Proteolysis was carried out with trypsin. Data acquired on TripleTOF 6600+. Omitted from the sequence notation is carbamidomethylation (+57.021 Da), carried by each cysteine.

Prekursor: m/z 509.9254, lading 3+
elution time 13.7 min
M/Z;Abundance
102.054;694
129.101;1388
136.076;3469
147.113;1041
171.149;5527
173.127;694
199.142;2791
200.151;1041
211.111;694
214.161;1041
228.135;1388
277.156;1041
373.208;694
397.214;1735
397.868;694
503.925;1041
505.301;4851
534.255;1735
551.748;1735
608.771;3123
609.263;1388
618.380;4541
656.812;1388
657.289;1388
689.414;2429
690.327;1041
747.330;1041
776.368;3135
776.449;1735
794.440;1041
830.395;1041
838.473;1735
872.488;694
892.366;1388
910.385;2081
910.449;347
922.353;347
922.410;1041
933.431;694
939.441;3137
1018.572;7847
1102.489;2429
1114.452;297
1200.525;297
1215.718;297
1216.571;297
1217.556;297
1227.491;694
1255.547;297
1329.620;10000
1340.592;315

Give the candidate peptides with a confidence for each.
VVLNYYNQHYSK
Estimated confidence: almost certain, 99%

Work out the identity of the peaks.
1329.620 (y10) | 171.149 (a2) | 136.076 (immonium Y) | 939.441 (y7) | 776.368 (y6) | 608.771 (y9^2) | 199.142 (b2) | 1102.489 (y8) | 397.214 (y3) | 551.748 (y8^2) | 129.101 (y1-H2O) | 228.135 (internal-LN) | 656.812 (y10-NH3^2) | 147.113 (y1) | 503.925 (parent-H2O^3) | 922.410 (y7-NH3)

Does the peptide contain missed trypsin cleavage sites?
No missed sites.

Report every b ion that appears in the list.
b2.